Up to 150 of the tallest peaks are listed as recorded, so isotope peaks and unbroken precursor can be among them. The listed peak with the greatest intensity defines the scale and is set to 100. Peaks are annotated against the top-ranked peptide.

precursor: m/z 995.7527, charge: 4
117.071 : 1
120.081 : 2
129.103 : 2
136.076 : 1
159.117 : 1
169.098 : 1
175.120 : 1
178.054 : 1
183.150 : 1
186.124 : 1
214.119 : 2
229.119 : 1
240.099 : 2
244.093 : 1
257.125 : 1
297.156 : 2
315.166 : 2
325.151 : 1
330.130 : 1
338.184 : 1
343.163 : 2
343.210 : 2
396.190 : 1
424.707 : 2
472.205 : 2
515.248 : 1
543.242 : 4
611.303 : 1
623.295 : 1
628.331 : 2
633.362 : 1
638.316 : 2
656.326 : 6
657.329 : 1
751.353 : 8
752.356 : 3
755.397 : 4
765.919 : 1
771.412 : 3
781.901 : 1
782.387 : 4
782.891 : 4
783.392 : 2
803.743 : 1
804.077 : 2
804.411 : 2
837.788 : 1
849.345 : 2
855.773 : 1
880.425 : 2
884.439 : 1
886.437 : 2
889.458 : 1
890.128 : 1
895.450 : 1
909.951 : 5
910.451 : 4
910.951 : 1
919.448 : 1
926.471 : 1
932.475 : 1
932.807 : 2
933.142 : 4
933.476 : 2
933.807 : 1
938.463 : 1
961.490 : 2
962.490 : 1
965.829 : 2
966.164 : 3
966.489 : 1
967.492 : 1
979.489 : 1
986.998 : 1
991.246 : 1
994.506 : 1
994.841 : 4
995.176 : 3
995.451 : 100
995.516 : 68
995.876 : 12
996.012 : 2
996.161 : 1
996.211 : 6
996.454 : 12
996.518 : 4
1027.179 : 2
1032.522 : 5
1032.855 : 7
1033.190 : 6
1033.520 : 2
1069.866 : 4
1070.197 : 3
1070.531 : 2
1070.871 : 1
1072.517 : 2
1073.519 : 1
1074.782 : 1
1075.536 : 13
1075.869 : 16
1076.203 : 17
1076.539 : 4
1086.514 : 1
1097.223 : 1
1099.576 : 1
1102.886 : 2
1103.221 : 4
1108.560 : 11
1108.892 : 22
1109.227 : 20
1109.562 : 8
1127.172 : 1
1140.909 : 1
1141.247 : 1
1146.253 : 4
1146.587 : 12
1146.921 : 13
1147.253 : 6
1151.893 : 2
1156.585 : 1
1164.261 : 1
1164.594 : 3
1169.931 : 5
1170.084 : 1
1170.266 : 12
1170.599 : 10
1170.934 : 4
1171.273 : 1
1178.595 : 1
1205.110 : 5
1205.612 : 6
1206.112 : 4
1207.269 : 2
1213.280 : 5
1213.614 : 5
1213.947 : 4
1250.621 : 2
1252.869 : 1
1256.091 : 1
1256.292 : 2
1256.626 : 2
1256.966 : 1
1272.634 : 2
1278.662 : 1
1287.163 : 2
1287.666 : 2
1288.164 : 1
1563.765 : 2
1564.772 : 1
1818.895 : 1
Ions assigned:
175.120  y1
343.210  y3
771.412  y7
886.437  y8
1072.517  y9
1272.634  y11
1563.765  y14
782.387  y14 2+
1818.895  y17
909.951  y17 2+
1156.585  y21 2+
1205.110  y22 2+
803.743  y22 3+
855.773  y23 3+
889.458  y24 3+
932.475  y25 3+
1032.522  y28 3+
1075.536  y29 3+
1108.560  y30 3+
1146.253  y31 3+
1169.931  y32 3+
214.119  b3
343.163  b4
472.205  b5
543.242  b6
656.326  b7
755.397  b8
884.439  b9
325.151  b4-H2O
638.316  b7-H2O
186.124  a3
315.166  a4
515.248  a6
628.331  a7
991.246  p-NH3 4+
169.098  internal-PA
229.119  internal-VE
244.093  internal-EN
330.130  internal-EEA
338.184  internal-HSL
657.329  b7 isotope
782.891  y14 2+ isotope
783.392  y14 2+ 2nd isotope
804.077  y22 3+ isotope
804.411  y22 3+ 2nd isotope
910.451  y17 2+ isotope
910.951  y17 2+ 2nd isotope
932.807  y25 3+ isotope
933.142  y25 3+ 2nd isotope
933.476  y25 3+ 3rd isotope
1032.855  y28 3+ isotope
1033.190  y28 3+ 2nd isotope
1033.520  y28 3+ 3rd isotope
1073.519  y9 isotope
1075.869  y29 3+ isotope
1076.203  y29 3+ 2nd isotope
1076.539  y29 3+ 3rd isotope
1108.892  y30 3+ isotope
1109.227  y30 3+ 2nd isotope
1109.562  y30 3+ 3rd isotope
1146.587  y31 3+ isotope
1146.921  y31 3+ 2nd isotope
1147.253  y31 3+ 3rd isotope
1170.266  y32 3+ isotope
1170.599  y32 3+ 2nd isotope
1170.934  y32 3+ 3rd isotope
1205.612  y22 2+ isotope
1206.112  y22 2+ 2nd isotope
1564.772  y14 isotope
Top candidate: GGVEEALVENSVETRPPPWLPASPGHSLWDSNNIPAR via the M+1 peak
Confidence: probable, 85%
Competing matches: none in contention
Chemical formula: C176H268N50O56 | Calculated mass: 3977.9660 Da | Explained intensity: 48% | Protein match: Latent-transforming growth factor beta-binding protein 2 (LTBP2, Q14767) | Position in protein: 496-532 | Species: Homo sapiens | Observed mass: 3978.982 Da (M+1 peak) | Order taken from the database: G1-V3, N10-V12, P17-L20, P21-S23, P24-H26, S27-L28, S31-I34, P35-A36

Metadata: Sample source (organism): Homo sapiens. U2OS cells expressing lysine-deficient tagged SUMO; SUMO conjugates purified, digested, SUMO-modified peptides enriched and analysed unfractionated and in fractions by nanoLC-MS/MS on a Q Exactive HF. The digesting enzyme was trypsin. The fragmentation method was HCD.